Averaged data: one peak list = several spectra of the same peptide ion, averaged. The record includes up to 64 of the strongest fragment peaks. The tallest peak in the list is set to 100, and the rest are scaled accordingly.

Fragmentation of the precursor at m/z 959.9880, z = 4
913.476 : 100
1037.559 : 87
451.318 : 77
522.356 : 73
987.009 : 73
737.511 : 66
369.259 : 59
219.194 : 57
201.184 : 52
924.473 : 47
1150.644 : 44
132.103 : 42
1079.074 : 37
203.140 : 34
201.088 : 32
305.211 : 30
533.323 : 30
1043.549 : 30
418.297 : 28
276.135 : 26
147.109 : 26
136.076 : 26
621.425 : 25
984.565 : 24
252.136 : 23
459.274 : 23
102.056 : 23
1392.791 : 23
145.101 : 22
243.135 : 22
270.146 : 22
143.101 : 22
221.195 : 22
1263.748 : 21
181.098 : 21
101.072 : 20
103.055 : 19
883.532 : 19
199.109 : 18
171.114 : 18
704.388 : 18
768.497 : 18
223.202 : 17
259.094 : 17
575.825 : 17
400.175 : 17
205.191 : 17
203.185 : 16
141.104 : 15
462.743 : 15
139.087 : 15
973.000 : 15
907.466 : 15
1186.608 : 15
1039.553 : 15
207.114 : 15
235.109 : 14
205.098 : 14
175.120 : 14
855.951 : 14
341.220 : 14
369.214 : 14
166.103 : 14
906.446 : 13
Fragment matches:
- 132.103: y1 +L
- 203.140: y2 +A
- 737.511: b1 +[iTRAQ8plex]-K[iTRAQ8plex]
- 369.259: b1^2
- 855.951: b9^2
- 913.476: b10^2 +D
- 987.009: b11^2 +F
- 1043.549: b12^2 +L
- 1079.074: b13^2 +A
- 252.136: int. PTA-18
- 270.146: int. PTA
- 276.135: int. GFA
- 369.214: int. PTAV
- 101.072: imm(Q)
- 102.056: imm(E)
- 305.211: tag ion
Putative peptide: [iTRAQ8plex]-K[iTRAQ8plex]PVNSWTC[Carbamidomethyl]EDFLAVDESFQPTAVGFAEAL
Posterior probability: 90%
Bonds covered: 8 of 28
Stretches of unproven order: P2-E9, V14-E27

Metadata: The sample is from Escherichia coli. The peptide ions were fragmented by HCD.